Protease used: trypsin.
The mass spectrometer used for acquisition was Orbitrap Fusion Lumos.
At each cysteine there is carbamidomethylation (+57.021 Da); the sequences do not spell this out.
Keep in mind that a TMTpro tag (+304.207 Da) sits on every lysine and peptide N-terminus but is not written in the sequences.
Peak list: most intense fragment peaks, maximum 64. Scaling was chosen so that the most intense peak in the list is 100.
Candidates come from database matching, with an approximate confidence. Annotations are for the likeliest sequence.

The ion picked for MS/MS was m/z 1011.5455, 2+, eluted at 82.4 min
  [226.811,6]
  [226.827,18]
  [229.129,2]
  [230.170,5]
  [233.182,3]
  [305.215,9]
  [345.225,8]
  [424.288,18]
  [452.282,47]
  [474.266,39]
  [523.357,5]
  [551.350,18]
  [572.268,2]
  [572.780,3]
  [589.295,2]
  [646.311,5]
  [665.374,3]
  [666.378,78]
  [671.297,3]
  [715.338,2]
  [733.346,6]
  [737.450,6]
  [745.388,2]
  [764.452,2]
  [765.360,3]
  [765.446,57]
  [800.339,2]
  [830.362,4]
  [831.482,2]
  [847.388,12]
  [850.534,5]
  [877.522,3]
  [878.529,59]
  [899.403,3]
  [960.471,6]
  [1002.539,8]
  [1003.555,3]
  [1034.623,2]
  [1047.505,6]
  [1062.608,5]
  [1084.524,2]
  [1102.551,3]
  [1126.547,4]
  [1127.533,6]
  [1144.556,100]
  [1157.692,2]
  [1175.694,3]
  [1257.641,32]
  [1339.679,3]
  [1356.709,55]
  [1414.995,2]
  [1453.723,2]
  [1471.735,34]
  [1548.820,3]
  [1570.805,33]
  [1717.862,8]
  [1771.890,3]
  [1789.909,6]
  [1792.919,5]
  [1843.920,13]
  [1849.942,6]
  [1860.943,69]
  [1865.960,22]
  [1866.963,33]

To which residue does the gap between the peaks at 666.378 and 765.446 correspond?
A gap of 99.068 fits valine (V), residue mass 99.068.

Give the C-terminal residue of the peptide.
Arginine, i.e. R.

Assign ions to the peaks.
- 345.225: y3 +VAR
- 474.266: y4 +E
- 589.295: y5 +D
- 646.311: y6 +G
- 733.346: y7 +S
- 847.388: y8 +N
- 960.471: y9 +I
- 1047.505: y10 +S
- 1144.556: y11 +P
- 572.780: y11 2+
- 1257.641: y12 +L
- 1356.709: y13 +V
- 1471.735: y14 +D
- 1570.805: y15 +V
- 452.282: b1 +F
- 551.350: b2 +V
- 666.378: b3 +D
- 765.446: b4 +V
- 878.529: b5 +L
- 1062.608: b7 +PS
- 1175.694: b8 +I
- 1548.820: b12
- 229.129: y2-NH3
- 572.268: y5-NH3
- 715.338: y7-H2O
- 830.362: y8-NH3
- 1126.547: y11-H2O
- 1127.533: y11-NH3
- 1339.679: y13-NH3
- 1453.723: y14-H2O
- 1157.692: b8-H2O
- 424.288: a1
- 523.357: a2
- 737.450: a4
- 850.534: a5
- 1034.623: a7
- 1002.539: p-H2O 2+
- 305.215: tag ion

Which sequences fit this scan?
FVDVLPSINSGDEVAR
Confidence in the match: 0.99

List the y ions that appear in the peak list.
y3, y4, y5, y6, y7, y8, y9, y10, y11, y12, y13, y14 and y15.

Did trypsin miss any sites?
The peptide contains none.